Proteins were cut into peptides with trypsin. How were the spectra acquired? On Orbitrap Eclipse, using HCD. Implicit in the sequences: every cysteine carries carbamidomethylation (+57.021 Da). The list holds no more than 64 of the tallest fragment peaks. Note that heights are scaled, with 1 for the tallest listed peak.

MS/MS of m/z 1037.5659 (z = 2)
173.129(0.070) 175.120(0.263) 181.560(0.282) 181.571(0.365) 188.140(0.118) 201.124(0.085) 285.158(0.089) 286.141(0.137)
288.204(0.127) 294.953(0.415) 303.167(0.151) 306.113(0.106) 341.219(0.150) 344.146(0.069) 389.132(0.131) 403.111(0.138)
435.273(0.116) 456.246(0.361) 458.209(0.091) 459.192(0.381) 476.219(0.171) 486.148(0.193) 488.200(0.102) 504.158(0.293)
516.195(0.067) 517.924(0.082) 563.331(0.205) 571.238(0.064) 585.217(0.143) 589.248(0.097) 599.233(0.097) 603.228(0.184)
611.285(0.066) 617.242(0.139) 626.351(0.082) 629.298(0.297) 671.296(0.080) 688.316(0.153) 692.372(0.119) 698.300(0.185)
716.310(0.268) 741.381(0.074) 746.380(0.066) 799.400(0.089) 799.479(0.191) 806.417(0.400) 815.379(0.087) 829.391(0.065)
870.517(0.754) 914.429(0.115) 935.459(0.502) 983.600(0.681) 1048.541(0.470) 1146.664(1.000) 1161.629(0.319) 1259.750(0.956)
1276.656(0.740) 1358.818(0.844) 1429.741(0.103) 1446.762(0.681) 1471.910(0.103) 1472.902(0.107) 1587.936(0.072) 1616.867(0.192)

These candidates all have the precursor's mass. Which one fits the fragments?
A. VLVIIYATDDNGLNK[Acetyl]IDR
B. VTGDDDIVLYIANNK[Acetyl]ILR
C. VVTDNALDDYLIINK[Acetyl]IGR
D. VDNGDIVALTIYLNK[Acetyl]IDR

VTGDDDIVLYIANNK[Acetyl]ILR, choice B.

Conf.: confident
Fragment assignments:
175.120 → y1
288.204 → y2
799.479 → y6
870.517 → y7
983.600 → y8
1146.664 → y9
1259.750 → y10
1358.818 → y11
1471.910 → y12
201.124 → b2
488.200 → b5
603.228 → b6
716.310 → b7
815.379 → b8
585.217 → b6-H2O
698.300 → b7-H2O
173.129 → a2
688.316 → a7
344.146 → int. DDI
389.132 → int. TGDD
403.111 → int. GDDD
1472.902 → y12 13C